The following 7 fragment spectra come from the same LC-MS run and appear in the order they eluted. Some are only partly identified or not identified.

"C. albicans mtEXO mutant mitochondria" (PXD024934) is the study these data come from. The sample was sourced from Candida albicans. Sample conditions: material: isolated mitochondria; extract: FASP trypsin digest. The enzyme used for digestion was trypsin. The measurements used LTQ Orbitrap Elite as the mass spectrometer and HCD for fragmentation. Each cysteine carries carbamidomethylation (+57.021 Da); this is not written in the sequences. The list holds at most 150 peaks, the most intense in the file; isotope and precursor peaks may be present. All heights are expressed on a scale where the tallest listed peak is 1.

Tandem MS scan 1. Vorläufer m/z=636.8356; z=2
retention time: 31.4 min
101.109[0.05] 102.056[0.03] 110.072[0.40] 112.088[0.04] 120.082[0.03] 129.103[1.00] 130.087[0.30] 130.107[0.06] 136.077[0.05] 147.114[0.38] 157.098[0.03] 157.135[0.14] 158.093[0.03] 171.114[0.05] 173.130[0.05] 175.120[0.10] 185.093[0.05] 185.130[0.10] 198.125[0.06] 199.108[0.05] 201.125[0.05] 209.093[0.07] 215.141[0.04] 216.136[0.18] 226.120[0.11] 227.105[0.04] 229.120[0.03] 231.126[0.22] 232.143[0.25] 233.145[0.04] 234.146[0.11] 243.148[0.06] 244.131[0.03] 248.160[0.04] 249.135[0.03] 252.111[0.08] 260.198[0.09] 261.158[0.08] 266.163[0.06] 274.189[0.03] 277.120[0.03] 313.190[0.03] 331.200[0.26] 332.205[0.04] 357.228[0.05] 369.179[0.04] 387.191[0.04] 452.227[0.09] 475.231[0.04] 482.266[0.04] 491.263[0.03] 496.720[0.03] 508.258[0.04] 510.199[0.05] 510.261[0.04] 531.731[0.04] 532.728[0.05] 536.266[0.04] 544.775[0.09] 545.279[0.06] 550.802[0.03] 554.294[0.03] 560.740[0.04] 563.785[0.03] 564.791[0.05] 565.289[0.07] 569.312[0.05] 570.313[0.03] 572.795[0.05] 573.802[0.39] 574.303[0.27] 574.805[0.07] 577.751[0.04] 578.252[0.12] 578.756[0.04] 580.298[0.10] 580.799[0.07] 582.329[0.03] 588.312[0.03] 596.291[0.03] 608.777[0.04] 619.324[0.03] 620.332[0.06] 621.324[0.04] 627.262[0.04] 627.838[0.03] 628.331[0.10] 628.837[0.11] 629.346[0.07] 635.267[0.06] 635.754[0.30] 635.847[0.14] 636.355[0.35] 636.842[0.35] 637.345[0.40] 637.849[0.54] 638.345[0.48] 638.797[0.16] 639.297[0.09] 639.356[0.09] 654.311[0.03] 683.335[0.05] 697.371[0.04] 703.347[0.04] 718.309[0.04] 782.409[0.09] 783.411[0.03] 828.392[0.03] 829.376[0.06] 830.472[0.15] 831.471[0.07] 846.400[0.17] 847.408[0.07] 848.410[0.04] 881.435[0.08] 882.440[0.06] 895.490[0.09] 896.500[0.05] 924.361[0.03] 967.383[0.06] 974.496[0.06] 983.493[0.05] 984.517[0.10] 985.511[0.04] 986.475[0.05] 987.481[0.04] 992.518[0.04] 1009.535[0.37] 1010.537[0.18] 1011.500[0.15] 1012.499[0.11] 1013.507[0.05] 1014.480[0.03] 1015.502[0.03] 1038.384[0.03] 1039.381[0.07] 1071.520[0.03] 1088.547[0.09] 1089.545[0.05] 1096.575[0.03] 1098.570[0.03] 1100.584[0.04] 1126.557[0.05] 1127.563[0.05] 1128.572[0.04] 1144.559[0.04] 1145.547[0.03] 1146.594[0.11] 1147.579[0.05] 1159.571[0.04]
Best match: unidentified

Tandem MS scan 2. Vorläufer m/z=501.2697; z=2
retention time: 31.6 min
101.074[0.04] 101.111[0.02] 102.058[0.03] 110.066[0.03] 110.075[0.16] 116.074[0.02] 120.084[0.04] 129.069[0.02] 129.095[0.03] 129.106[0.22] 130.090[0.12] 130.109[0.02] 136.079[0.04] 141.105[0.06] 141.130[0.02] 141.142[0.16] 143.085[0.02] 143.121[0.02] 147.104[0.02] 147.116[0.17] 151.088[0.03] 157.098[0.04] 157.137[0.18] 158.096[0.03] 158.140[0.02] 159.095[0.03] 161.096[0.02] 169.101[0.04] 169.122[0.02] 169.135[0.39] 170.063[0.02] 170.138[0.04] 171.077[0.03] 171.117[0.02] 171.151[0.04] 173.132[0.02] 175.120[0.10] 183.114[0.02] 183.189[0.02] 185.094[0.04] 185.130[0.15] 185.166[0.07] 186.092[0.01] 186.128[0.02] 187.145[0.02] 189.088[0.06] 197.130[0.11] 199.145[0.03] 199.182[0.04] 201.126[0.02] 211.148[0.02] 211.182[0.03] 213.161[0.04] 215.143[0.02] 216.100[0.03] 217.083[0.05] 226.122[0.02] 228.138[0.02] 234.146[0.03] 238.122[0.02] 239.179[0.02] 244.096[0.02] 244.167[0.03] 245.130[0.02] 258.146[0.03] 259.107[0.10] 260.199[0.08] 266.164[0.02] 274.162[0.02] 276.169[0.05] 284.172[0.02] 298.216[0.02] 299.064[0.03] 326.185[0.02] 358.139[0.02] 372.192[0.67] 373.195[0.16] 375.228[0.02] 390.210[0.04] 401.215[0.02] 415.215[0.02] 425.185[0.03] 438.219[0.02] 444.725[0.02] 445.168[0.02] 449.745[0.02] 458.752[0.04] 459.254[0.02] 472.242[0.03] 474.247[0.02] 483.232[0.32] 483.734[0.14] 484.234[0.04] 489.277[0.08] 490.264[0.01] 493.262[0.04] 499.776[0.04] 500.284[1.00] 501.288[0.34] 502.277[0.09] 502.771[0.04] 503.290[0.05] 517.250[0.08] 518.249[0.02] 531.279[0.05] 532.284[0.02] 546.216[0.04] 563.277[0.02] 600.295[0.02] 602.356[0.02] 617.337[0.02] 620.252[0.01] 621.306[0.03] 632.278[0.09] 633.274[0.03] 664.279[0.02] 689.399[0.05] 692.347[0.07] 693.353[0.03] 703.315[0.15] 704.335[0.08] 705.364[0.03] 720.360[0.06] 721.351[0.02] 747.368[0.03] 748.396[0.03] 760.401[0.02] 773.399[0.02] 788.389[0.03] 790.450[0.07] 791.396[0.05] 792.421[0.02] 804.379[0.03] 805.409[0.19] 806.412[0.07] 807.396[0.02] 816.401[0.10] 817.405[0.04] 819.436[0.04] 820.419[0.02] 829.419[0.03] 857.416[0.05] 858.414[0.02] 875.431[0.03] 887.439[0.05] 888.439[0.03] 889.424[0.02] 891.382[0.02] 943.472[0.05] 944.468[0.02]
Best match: LALADNNNR via the M+1 peak, 85%
Fragment annotation: 157.137 a2, 158.096 y1-17, 158.140 a2 M+1, 175.120 y1, 185.130 b2, 298.216 b3, 517.250 y4, 518.249 y4 M+1, 632.278 y5, 703.315 y6, 816.401 y7, 817.405 y7 M+1, 887.439 y8, 888.439 y8 M+1

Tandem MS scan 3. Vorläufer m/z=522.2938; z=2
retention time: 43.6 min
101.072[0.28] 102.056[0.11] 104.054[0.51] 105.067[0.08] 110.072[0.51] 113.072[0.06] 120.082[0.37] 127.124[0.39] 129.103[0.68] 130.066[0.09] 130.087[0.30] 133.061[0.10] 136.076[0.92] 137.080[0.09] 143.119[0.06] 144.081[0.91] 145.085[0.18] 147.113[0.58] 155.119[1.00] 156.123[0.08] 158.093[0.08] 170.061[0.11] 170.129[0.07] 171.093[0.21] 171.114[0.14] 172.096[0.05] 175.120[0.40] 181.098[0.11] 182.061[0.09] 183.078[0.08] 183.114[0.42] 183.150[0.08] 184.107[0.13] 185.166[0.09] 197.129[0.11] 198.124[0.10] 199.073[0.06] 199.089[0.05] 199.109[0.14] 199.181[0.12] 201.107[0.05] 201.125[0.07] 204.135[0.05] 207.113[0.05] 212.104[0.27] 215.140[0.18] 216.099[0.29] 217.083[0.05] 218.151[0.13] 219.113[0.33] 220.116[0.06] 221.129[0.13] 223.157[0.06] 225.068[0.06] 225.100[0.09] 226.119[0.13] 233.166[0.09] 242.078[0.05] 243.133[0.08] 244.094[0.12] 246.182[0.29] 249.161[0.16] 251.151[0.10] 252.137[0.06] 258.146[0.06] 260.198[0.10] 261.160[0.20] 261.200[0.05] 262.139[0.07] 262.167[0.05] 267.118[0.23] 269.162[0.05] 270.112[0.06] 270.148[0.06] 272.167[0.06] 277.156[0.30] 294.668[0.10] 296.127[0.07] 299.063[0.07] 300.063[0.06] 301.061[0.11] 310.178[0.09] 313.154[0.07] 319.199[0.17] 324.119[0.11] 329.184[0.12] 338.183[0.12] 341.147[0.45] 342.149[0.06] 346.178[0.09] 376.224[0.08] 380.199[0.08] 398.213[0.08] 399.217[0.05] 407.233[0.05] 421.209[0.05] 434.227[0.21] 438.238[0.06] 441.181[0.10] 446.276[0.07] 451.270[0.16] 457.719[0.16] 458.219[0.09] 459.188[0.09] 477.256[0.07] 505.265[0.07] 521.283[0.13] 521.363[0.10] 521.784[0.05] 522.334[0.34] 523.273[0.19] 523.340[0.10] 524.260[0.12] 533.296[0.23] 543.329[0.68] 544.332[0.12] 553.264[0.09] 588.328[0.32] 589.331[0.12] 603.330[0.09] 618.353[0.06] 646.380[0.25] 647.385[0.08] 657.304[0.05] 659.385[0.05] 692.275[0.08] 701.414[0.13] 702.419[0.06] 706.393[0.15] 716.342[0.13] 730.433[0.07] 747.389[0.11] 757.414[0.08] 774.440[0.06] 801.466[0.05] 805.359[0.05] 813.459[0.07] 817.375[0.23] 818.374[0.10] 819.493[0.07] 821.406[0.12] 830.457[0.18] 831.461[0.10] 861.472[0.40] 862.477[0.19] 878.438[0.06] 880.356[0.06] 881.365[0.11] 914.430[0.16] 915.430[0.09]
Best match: none found

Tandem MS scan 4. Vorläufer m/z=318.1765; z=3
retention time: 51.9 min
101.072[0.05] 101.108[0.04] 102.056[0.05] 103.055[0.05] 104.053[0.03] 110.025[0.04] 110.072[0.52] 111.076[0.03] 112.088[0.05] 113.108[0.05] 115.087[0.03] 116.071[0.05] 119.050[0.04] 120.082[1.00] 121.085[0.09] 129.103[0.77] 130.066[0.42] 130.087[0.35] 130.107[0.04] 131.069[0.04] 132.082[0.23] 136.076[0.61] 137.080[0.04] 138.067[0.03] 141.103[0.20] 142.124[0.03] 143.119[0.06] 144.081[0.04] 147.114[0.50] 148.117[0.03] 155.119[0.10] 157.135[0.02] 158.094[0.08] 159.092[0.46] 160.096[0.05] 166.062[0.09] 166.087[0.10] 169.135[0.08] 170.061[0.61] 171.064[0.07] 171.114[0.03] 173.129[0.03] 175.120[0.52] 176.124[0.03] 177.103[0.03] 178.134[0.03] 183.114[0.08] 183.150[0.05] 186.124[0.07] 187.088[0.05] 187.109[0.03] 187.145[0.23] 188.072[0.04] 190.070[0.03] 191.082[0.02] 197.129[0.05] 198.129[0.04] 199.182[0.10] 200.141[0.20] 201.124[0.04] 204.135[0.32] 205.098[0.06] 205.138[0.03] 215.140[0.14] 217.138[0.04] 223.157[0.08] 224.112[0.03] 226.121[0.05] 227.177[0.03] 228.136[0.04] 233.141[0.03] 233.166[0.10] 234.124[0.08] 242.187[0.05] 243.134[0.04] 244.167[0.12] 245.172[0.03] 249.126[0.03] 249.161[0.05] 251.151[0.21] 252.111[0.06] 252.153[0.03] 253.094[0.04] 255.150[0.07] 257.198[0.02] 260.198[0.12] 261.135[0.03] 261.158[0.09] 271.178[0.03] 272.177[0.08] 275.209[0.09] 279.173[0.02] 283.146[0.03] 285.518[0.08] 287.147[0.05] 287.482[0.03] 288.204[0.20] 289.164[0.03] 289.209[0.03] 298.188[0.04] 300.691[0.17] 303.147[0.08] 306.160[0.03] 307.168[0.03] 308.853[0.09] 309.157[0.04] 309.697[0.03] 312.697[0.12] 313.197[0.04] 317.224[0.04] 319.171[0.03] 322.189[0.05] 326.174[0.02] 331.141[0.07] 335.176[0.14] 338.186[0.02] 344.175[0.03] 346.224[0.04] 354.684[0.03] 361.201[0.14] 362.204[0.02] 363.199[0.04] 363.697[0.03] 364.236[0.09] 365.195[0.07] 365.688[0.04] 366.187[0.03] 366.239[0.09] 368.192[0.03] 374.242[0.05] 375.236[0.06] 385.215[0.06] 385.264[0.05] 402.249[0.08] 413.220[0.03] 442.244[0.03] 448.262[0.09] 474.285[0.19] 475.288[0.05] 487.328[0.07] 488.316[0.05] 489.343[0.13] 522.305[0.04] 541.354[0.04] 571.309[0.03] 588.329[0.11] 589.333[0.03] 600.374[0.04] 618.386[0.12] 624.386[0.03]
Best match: NLHWNIR, 65%
Fragment annotation: 110.072 H immonium, 111.076 H immonium M+1, 112.088 R-17 immonium, 158.094 y1-17, 159.092 W immonium, 160.096 W immonium M+1, 175.120 y1, 176.124 y1 M+1, 200.141 a2, 228.136 b2, 271.178 y2-17, 288.204 y2, 289.209 y2 M+1, 354.684 y5-17^2+, 363.199 y5^2+, 363.697 y5^2+ M+1, 365.195 b3, 402.249 y3, 588.329 y4, 589.333 y4 M+1

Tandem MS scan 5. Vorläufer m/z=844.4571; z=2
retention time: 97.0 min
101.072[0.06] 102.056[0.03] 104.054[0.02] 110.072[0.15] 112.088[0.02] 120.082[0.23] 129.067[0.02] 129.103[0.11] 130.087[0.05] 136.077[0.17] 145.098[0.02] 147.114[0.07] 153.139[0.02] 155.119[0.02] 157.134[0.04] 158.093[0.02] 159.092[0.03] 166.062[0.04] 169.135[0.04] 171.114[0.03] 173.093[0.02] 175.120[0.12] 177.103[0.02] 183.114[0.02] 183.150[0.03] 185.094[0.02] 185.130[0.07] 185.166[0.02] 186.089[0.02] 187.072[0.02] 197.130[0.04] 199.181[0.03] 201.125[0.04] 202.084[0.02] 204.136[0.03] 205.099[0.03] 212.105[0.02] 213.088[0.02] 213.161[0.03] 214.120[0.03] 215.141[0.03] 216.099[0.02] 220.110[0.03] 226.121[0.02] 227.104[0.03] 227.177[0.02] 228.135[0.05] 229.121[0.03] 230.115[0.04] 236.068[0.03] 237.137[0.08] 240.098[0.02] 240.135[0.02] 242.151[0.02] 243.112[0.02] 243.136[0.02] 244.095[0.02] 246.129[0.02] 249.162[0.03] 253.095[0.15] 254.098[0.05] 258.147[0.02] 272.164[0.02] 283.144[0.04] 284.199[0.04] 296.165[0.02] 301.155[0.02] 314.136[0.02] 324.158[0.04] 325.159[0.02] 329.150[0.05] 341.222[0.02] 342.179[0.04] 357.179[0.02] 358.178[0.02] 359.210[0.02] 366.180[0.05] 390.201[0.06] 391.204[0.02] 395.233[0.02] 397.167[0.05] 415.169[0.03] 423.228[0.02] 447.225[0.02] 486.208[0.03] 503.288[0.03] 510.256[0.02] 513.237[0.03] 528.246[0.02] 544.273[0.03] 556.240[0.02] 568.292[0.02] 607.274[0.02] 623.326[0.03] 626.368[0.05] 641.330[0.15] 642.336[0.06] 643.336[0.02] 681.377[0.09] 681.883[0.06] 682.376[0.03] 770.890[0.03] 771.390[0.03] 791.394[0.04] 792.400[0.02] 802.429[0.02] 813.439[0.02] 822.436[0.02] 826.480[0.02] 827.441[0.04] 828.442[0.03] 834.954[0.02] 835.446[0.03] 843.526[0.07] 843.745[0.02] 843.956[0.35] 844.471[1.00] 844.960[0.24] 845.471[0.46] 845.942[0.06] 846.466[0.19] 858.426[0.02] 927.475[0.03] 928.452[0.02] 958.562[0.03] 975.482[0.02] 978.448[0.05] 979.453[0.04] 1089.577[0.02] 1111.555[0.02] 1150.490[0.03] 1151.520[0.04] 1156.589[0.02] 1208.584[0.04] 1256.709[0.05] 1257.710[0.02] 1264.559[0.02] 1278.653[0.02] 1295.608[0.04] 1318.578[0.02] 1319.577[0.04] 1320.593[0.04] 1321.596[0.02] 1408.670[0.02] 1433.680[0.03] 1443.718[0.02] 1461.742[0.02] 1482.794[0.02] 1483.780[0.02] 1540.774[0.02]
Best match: no peptide assigned

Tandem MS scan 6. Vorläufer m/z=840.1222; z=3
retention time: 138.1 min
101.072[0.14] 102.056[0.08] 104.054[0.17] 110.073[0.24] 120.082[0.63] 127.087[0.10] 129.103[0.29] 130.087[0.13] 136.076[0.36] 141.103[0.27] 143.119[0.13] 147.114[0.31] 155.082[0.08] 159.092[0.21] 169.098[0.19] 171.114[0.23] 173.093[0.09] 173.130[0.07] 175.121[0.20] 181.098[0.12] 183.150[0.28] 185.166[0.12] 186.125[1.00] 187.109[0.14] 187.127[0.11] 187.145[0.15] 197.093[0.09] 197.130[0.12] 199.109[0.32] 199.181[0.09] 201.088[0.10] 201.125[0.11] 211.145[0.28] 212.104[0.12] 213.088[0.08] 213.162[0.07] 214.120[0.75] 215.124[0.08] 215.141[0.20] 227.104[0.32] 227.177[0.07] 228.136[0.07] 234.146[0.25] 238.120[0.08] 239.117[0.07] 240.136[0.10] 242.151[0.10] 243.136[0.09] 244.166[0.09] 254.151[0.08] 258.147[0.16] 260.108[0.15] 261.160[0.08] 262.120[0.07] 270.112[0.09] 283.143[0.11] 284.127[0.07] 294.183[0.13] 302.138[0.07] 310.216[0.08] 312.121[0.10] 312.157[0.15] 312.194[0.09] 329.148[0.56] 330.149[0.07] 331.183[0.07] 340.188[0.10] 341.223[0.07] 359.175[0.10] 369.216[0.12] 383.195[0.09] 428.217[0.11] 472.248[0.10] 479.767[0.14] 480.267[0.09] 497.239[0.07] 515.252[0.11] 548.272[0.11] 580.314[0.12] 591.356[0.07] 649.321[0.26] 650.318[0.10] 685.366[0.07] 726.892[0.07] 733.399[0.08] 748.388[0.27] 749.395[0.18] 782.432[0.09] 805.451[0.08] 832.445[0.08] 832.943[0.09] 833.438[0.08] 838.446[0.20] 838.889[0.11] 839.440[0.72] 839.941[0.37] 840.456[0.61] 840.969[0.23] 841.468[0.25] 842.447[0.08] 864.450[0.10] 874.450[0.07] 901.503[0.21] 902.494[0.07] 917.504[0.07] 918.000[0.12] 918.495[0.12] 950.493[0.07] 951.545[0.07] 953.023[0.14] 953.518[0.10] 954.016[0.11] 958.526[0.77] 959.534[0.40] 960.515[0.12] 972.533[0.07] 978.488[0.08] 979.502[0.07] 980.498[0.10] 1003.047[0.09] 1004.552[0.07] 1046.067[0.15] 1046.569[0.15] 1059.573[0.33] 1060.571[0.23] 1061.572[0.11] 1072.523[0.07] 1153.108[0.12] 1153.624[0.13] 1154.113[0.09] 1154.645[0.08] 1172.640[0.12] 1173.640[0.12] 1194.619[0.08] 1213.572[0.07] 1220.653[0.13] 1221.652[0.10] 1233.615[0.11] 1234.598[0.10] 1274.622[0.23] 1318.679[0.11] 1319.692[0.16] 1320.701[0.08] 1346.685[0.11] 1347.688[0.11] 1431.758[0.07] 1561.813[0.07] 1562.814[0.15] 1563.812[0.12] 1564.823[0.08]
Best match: IAGVYVDDILISAETVENINEIK, 50%
Fragment annotation: 102.056 E immonium, 129.103 y1-18, 130.087 y1-17, 136.076 Y immonium, 147.114 y1, 242.151 b3, 341.223 b4, 479.767 y8^2+, 480.267 y8^2+ M+1, 958.526 y8, 959.534 y8 M+1, 1059.573 b10, 1060.571 b10 M+1, 1061.572 b10 M+2, 1154.645 b11-18, 1194.619 y22-17^2+, 1346.685 y12, 1347.688 y12 M+1

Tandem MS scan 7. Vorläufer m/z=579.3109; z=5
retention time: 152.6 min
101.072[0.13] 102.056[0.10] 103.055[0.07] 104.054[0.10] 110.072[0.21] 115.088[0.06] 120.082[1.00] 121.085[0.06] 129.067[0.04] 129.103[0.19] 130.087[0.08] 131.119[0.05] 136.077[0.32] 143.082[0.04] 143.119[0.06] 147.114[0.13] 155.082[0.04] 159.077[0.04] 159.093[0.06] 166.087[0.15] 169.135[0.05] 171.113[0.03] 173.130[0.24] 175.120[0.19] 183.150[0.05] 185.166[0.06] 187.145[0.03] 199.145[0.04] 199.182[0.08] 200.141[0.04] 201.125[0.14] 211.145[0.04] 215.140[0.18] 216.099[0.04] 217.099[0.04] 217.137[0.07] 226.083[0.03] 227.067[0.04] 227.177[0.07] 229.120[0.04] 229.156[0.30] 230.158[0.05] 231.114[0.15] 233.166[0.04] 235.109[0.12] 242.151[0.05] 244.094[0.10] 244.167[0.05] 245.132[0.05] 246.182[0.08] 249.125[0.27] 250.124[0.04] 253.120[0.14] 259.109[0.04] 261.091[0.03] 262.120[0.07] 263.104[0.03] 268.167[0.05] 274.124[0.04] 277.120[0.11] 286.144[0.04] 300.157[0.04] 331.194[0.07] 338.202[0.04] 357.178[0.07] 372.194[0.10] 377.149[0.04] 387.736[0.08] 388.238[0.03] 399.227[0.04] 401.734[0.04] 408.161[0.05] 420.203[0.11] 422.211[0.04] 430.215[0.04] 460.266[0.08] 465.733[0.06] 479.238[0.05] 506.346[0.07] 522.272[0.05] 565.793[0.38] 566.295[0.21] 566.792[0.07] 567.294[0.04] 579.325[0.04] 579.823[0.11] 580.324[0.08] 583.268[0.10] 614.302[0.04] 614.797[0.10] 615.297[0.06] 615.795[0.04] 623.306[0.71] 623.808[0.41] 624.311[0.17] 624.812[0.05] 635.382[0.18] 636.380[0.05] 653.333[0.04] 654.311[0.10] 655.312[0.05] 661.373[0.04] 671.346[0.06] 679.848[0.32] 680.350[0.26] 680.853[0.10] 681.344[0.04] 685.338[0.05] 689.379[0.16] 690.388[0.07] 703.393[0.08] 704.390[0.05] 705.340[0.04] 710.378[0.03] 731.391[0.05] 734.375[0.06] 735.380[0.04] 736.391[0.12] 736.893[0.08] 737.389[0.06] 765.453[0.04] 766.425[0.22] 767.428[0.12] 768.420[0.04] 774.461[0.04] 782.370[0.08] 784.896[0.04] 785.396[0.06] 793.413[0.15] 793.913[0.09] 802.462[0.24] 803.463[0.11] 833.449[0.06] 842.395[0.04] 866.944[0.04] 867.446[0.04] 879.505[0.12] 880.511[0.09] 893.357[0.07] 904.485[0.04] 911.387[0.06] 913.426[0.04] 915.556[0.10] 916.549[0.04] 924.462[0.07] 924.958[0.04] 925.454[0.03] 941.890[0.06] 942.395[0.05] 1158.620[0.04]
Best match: no confident match